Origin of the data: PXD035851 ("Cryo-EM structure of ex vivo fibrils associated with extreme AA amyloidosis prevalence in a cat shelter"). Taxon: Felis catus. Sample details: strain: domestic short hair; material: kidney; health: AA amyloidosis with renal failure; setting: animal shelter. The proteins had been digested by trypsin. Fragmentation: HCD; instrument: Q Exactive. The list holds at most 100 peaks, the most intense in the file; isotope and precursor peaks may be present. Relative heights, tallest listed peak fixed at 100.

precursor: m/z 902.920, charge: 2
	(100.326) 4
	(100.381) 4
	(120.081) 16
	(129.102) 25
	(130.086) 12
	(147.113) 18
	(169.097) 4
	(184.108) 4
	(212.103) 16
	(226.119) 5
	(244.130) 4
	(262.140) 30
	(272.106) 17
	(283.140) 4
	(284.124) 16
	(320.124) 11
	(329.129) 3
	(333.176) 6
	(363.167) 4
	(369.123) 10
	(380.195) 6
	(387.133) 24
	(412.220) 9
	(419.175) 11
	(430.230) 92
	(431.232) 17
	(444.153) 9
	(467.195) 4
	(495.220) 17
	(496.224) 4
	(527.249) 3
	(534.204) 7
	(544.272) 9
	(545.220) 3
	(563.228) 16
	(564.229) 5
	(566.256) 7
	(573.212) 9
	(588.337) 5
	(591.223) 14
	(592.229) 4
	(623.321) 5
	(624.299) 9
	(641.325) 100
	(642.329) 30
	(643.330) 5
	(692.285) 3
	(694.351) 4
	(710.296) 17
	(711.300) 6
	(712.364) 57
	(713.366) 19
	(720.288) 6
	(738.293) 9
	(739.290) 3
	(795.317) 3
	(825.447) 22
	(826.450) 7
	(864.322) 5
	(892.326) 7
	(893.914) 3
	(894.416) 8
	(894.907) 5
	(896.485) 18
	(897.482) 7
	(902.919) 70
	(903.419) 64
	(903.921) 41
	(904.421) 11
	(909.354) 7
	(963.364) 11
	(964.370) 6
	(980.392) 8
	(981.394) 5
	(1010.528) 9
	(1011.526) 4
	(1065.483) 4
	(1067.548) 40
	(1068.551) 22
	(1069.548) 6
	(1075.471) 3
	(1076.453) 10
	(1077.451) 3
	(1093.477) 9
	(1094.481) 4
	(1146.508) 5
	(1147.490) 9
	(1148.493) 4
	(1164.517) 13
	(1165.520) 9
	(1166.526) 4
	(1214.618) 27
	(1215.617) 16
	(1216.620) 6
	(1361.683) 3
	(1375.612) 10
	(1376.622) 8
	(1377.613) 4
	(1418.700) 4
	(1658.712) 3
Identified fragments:
147.11,y1 +K
262.14,y2 +D
333.18,y3 +A
430.23,y4 +P
544.27,y5 +N
641.33,y6 +P
712.36,y7 +A
825.45,y8 +L
896.49,y9 +A
1010.53,y10 +N
1067.55,y11 +G
1214.62,y12 +F
1361.68,y13 +F
1418.70,y14 +G
272.11,b2 +C[+39.9949]K
387.13,b3 +D
444.15,b4 +G
591.22,b5 +F
738.29,b6 +F
795.32,b7 +G
909.35,b8 +N
980.39,b9 +A
1093.48,b10 +L
1164.52,b11 +A
1375.61,b13 +PN
1658.71,b16 +PAD
129.10,y1-H2O
130.09,y1-NH3
244.13,y2-H2O
412.22,y4-H2O
527.25,y5-NH3
623.32,y6-H2O
624.30,y6-NH3
694.35,y7-H2O
369.12,b3-H2O
573.21,b5-H2O
720.29,b6-H2O
892.33,b8-NH3
963.36,b9-NH3
1075.47,b10-H2O
1076.45,b10-NH3
1146.51,b11-H2O
1147.49,b11-NH3
563.23,a5
710.30,a6
1065.48,a10
893.91,prec-H2O++
894.42,prec-NH3++
902.92,prec++
169.10,AP internal
184.11,PN-CO internal
212.10,PN internal
283.14,APN internal
284.12,PAD internal
320.12,DGF internal
380.20,APNP internal
467.20,DGFF internal
495.22,PNPAD internal
120.08,immonium F
431.23,y4 isotope
496.22,PNPAD internal isotope
564.23,a5 isotope
592.23,b5 isotope
642.33,y6 isotope
643.33,y6 2nd isotope
711.30,a6 isotope
713.37,y7 isotope
739.29,b6 isotope
826.45,y8 isotope
897.48,y9 isotope
903.42,prec++ isotope
903.92,prec++ 2nd isotope
904.42,prec++ 3rd isotope
964.37,b9-NH3 isotope
981.39,b9 isotope
1011.53,y10 isotope
1068.55,y11 isotope
1069.55,y11 2nd isotope
1077.45,b10-NH3 isotope
1094.48,b10 isotope
1148.49,b11-NH3 isotope
1165.52,b11 isotope
1166.53,b11 2nd isotope
1215.62,y12 isotope
1216.62,y12 2nd isotope
1376.62,b13 isotope
Leading candidate: C[+39.9949]KDGFFGNALAPNPADK, favoured